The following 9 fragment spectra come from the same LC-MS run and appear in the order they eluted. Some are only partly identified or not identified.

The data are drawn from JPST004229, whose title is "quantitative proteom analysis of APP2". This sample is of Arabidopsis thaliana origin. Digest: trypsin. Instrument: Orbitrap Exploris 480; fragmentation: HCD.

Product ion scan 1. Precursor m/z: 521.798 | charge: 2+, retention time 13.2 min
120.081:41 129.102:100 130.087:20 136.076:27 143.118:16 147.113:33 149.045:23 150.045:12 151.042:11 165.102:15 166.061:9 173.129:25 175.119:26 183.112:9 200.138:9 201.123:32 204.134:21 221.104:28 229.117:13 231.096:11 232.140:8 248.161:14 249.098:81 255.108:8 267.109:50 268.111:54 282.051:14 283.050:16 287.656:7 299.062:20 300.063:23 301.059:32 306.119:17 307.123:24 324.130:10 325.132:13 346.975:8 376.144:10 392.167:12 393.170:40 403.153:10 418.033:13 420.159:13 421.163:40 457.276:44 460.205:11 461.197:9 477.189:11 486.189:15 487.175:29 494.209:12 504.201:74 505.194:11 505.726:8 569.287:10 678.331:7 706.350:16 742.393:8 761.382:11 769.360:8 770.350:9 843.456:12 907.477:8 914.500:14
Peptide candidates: {"KATEGVPGVGK": 0.90}
Modified residues: none | Theoretical neutral mass: 1041.5819 Da | Neutral mass: 1041.581 Da
Assigned peaks:
ion	m/z
y1	147.113
y2	204.134
y5	457.276
y9	843.456
y10	914.500
b2	200.138
y1-H2O	129.102
y1-NH3	130.087
b2-NH3	183.112
b6-NH3	569.287

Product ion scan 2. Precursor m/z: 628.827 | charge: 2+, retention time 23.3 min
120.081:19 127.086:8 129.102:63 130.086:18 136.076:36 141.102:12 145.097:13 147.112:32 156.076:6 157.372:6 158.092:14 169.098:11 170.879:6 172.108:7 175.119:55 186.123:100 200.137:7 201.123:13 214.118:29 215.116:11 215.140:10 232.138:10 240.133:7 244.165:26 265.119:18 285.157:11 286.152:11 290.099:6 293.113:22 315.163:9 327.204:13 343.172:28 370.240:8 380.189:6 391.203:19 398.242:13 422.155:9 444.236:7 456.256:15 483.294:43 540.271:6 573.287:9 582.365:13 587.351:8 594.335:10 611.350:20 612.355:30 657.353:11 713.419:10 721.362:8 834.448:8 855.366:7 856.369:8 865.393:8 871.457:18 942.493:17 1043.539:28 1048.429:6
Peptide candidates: {"NVTASSDVPAAPK": 0.99}
Modified residues: none | Theoretical neutral mass: 1255.6408 Da | Neutral mass: 1255.639 Da
Assigned peaks:
ion	m/z
y1	147.112
y2	244.165
y5	483.294
y6	582.365
y9	871.457
y10	942.493
y11	1043.539
b2	214.118
b3	315.163
y1-H2O	129.102
y1-NH3	130.086
a2	186.123
internal-PAA	240.133
internal-SSD	290.099

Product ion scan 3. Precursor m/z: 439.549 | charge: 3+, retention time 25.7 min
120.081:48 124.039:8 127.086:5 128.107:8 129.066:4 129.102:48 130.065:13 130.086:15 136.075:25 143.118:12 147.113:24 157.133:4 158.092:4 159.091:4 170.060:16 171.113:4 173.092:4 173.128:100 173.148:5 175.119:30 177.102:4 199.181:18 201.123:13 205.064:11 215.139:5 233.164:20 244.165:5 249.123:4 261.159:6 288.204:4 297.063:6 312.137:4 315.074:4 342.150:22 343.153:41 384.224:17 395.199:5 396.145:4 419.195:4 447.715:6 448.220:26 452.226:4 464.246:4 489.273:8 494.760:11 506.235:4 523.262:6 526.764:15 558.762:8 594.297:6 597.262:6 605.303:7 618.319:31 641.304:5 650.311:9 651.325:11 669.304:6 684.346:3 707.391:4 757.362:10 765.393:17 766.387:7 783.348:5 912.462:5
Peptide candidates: {"SIGM[Oxidation]IDHVPGM[Oxidation]K": 0.90}
Modified residues: oxidation on M4 and oxidation on M11 | Theoretical neutral mass: 1315.6264 Da | Neutral mass: 1315.625 Da
Assigned peaks:
ion	m/z
y1	147.113
y4	448.220
y6	684.346
y8	912.462
y10²⁺	558.762
b2	201.123
y1-H2O	129.102
y1-NH3	130.086
y4-CH4SO	384.224
y10-CH4SO²⁺	526.764
a2	173.128

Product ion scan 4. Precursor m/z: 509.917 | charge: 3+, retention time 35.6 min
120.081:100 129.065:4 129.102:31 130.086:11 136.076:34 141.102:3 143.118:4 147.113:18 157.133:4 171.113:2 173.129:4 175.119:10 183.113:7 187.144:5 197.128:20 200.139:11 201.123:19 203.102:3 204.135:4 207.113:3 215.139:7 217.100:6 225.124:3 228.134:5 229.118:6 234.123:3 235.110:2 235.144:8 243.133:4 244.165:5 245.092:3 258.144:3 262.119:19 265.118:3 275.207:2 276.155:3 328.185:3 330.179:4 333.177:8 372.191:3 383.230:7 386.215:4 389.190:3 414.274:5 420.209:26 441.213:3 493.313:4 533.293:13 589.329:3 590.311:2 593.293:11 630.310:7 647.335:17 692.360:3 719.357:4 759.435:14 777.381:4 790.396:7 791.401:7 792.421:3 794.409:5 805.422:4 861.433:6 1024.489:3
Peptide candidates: {"FNLEYAAEDEAKK": 0.99}
Modified residues: none | Theoretical neutral mass: 1526.7253 Da | Neutral mass: 1526.729 Da
Assigned peaks:
ion	m/z
y1	147.113
y2	275.207
y5	590.311
y6	719.357
y7	790.396
y8	861.433
y9	1024.489
b2	262.119
y1-H2O	129.102
y1-NH3	130.086
b2-NH3	245.092
a2	234.123
immonium F	120.081
immonium Y	136.076
y7 13C	791.401

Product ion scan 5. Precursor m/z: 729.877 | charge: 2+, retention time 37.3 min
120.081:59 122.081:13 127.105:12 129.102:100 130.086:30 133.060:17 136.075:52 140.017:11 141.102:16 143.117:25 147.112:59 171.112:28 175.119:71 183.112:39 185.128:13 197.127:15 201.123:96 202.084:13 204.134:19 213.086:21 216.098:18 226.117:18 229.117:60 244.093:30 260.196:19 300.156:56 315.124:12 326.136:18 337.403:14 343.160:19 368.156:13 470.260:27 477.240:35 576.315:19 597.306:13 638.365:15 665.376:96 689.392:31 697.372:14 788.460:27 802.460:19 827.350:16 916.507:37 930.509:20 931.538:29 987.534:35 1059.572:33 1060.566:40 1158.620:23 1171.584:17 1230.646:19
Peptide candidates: {"EVDQANGGIESVIK": 0.90}
Modified residues: none | Theoretical neutral mass: 1457.7362 Da | Neutral mass: 1457.739 Da
Assigned peaks:
ion	m/z
y1	147.112
y2	260.196
y8	802.460
y9	916.507
y10	987.534
b2	229.117
y1-H2O	129.102
y1-NH3	130.086
b3-H2O	326.136
a2	201.123
internal-GIE	300.156
internal-VDQ	343.160

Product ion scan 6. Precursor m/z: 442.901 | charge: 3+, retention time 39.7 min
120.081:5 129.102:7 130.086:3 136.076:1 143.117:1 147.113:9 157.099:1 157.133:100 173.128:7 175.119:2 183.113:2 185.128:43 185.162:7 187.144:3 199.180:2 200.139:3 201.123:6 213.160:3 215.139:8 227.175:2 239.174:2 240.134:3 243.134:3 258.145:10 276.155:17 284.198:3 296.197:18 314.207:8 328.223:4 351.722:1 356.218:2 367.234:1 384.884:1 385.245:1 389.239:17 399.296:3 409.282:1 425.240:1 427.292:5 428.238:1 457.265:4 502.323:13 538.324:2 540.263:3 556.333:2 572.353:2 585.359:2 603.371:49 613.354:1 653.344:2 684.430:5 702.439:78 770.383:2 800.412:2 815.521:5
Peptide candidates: {"NLDAIFINHNR": 0.70}
Neutral mass: 1325.681 Da
Assigned peaks:
ion	m/z
y1	175.119
y4	540.263
y5	653.344
y6	800.412
a2	200.139
immonium F	120.081
Probably co-isolated: ALVTLIEK, 2+, precursor 443.78. Ions: y1 147.113, b2 185.128, y2 276.155, b3 284.198, b4 385.245, y3 389.239, y4 502.323, y5 603.371, y6 702.439, y7 815.521

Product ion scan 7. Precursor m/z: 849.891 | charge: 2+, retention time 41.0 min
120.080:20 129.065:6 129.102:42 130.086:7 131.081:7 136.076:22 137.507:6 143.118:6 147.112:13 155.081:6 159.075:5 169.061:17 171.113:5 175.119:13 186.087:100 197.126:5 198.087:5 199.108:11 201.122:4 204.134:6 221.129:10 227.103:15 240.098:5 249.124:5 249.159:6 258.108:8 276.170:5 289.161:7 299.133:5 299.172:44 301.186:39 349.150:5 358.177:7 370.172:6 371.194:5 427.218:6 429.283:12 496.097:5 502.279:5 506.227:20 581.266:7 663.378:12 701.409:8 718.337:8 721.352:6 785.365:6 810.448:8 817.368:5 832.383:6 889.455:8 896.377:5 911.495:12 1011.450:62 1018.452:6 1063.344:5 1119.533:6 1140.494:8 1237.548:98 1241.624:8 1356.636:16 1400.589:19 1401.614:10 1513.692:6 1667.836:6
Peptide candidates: {"GQIYPEPGFEYENR": 0.99}
Modified residues: none | Theoretical neutral mass: 1697.7686 Da | Neutral mass: 1697.767 Da
Assigned peaks:
ion	m/z
y1	175.119
y2	289.161
y4	581.266
y8	1011.450
y8²⁺	506.227
y9	1140.494
y10	1237.548
y12	1513.692
b2	186.087
b3	299.172
y7-H2O	896.377
b2-NH3	169.061
internal-PG	155.081
internal-PE-CO	199.108
internal-PE	227.103
immonium F	120.080
immonium Y	136.076

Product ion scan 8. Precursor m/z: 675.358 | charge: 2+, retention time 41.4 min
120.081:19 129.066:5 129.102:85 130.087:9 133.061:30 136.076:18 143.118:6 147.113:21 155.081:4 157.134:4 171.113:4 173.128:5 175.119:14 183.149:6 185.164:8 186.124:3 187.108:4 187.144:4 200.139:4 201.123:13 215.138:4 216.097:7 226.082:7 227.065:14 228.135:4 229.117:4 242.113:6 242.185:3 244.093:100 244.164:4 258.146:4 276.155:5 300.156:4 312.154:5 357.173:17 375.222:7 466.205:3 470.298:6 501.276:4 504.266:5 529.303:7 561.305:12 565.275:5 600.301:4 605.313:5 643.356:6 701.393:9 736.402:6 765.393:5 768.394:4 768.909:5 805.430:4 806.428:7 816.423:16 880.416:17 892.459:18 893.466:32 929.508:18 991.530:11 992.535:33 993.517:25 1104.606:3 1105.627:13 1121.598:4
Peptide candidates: {"DLKLDSIVM[Oxidation]GSR": 0.90}
Modified residues: oxidation on M9 | Theoretical neutral mass: 1348.7021 Da | Neutral mass: 1348.701 Da
Assigned peaks:
ion	m/z
y1	175.119
y4	466.205
y5	565.275
y7	765.393
y8	880.416
y9	993.517
y10	1121.598
y10²⁺	561.305
b2	229.117
b4	470.298
y5-CH4SO	501.276
y7-CH4SO	701.393
y8-CH4SO	816.423
y9-CH4SO	929.508
y10-CH4SO²⁺	529.303
a2	201.123
parent-CH4SO²⁺	643.356

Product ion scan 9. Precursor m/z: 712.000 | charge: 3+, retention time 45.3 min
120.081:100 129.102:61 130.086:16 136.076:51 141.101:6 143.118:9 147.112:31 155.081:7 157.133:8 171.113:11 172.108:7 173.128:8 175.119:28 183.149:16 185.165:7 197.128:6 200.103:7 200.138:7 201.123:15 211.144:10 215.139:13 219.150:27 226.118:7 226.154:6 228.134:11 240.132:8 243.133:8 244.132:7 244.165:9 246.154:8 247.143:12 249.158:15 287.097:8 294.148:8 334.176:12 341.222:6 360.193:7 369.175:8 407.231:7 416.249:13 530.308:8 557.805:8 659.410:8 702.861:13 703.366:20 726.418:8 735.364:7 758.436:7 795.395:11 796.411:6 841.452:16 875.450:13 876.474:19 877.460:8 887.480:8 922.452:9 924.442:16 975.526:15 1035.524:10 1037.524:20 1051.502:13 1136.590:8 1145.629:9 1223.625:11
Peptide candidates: {"VFEQDM[Oxidation]GFLSSQNEVLM[Oxidation]K": 0.90}
Modified residues: oxidation on M6 and oxidation on M17 | Theoretical neutral mass: 2132.9758 Da | Neutral mass: 2132.978 Da
Assigned peaks:
ion	m/z
y1	147.112
y2	294.148
y3	407.231
y9	1051.502
b2	247.143
y1-H2O	129.102
y1-NH3	130.086
a2	219.150
internal-VLM[Oxidation]	360.193
immonium F	120.081
Probably co-isolated: RPYIPVDKYLEAGTLPTAK, 3+, precursor 711.40. Ions: y4 416.249, b4 530.308, y8 758.436, b7 841.452, y9 887.480